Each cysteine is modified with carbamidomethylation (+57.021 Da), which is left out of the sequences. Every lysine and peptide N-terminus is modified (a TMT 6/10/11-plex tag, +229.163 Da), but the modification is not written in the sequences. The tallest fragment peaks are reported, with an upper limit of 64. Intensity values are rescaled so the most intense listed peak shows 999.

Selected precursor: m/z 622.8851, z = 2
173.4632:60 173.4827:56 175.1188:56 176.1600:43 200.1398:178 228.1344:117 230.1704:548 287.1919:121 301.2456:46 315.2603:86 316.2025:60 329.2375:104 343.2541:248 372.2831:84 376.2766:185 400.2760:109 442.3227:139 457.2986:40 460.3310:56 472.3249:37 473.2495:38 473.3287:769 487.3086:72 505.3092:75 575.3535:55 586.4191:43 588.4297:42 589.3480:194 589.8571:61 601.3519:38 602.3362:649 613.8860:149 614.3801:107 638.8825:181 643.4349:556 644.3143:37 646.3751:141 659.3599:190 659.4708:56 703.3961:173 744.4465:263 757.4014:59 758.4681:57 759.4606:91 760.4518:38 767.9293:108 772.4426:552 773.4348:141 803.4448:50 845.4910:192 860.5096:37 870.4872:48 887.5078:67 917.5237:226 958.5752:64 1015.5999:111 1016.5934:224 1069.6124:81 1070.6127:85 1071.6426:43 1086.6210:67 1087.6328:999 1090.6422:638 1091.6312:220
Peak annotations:
y1 +K 376.2766
y2 +P 473.3287
y3 +L 586.4191
y4 +G 643.4349
y5 +D 758.4681
y6 +S 845.4910
y7 +L 958.5752
b1 +G 287.1919
b2 +L 400.2760
b3 +S 487.3086
b4 +D 602.3362
b5 +G 659.3599
b6 +L 772.4426
a2 372.2831
a6 744.4465
p-H2O++ 613.8860
whole tag 230.1704
Assignment: GLSDGLPK (99%)
Mods: only the fixed ones
Chemical formula: C50[13C]8H99N11[15N]2O16
Share of listed intensity explained: 44%
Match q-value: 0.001
Source protein: CR057 protein (CHLRE_03g172300v5, Q84X74)
Taxon: Chlamydomonas reinhardtii
Measured neutral mass: 1243.756 Da
Order not fixed by the main ion series: none

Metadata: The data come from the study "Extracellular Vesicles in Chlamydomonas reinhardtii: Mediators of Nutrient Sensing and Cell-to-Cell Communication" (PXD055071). The sample derives from Chlamydomonas reinhardtii. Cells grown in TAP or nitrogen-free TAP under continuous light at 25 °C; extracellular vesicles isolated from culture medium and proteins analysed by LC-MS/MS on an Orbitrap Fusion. Experimental condition: material: extracellular vesicles from culture medium. The enzyme used for digestion was trypsin. Tandem mass spectra were obtained on Orbitrap Fusion by means of HCD fragmentation.